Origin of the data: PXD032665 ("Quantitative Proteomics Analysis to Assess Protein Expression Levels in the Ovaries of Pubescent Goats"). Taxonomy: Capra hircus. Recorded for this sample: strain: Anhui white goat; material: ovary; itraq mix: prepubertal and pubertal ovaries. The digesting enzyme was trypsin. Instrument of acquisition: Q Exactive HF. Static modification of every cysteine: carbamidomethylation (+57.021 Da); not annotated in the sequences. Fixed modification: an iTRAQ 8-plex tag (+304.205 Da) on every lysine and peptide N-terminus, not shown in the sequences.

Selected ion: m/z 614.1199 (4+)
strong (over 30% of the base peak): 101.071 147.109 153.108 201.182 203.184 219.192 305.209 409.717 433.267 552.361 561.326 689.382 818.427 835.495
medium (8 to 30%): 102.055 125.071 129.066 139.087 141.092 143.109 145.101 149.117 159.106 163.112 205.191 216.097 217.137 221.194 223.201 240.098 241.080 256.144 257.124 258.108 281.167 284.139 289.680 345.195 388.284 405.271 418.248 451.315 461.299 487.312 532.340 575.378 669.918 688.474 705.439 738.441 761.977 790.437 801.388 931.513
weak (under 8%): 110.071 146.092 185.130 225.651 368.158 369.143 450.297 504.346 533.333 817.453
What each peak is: y1 +K (451.32); y2 +T (552.36); y3 +W (738.44); y4 +P (835.50); y4++ (418.25); y6++ +AK (669.92); y7++ +A (705.44); y8++ +L (761.98); b1 +Q (433.27); b2 +Q (561.33); b3 +Q (689.38); b4 +E (818.43); b5 +I (931.51); a1 (405.27); a2 (533.33); int AAK (575.38); immonium Q (101.07); immonium E (102.06); whole tag (305.21)
Best candidate: QQQEILAAKPWTK
Certainty: very high
Modified residues: only the fixed ones
Molecular formula: C91[13C]21H185N28[15N]3O29
Monoisotopic mass: 2452.4570 Da
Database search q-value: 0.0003
Order not fixed by the main ion series: A8-K9